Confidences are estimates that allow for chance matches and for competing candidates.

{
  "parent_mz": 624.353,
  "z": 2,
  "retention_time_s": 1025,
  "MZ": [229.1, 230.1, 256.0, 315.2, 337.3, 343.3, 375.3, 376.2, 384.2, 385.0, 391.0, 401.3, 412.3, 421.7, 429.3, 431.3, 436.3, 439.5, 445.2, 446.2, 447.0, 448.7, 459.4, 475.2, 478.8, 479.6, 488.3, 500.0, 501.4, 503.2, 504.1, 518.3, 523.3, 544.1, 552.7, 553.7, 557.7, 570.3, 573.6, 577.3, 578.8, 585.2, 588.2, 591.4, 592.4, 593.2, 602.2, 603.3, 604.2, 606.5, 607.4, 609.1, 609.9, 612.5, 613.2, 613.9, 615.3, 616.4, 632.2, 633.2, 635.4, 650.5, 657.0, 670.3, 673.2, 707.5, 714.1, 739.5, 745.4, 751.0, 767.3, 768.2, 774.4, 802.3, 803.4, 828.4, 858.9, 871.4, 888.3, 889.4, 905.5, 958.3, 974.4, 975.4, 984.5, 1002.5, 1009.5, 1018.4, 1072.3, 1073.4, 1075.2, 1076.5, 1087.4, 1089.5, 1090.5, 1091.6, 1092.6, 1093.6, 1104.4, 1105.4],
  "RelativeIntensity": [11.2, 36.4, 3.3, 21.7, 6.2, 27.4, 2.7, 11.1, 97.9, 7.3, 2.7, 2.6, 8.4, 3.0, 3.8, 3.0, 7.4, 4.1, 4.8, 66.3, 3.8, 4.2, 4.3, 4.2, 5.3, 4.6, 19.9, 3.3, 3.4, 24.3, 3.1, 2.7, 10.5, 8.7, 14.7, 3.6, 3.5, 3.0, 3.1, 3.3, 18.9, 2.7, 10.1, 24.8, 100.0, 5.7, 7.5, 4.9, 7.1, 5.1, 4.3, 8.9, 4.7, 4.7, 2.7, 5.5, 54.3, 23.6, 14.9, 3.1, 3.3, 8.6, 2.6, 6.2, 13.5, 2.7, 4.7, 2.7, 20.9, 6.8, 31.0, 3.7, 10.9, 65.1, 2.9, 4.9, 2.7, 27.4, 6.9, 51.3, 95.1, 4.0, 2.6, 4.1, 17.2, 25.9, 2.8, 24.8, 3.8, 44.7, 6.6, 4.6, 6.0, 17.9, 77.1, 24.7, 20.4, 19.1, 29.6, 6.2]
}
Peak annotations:
446.2 y4
632.2 y6
745.4 y7
905.5 y8
343.3 b1
503.2 b2
673.2 b4
802.3 b5
889.4 b6
1002.5 b7
1073.4 b8
229.1 y2-NH3
871.4 b6-H2O
984.5 b7-H2O
315.2 a1
475.2 a2
588.2 a3
774.4 a5
615.3 precursor-H2O(2+)
447.0 y4 M+1
504.1 b2 M+1
633.2 y6 M+1
803.4 b5 M+1
Matches:
* (tmt)-IC(cam)LGESIAR [confident]
Modifications: a TMT 6/10/11-plex tag on the N-terminus and carbamidomethylation on C2 | Calculated monoisotopic mass: 1246.6906 Da | Matched intensity: 41% | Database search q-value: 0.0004 | Precursor neutral mass: 1246.691 Da | Residues whose order the peaks leave open: none

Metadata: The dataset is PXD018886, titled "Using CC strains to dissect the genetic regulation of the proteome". The biological material was derived from Mus musculus. Experimental condition: material: liver; strain: Collaborative Cross inbred strains (mixed); mixed: 10 Collaborative Cross mice of both sexes plus pooled reference channel. Digested with trypsin. The spectra come from Orbitrap Fusion Lumos, and fragmentation was by CID. The fragment scans are low resolution (about ±0.5 m/z).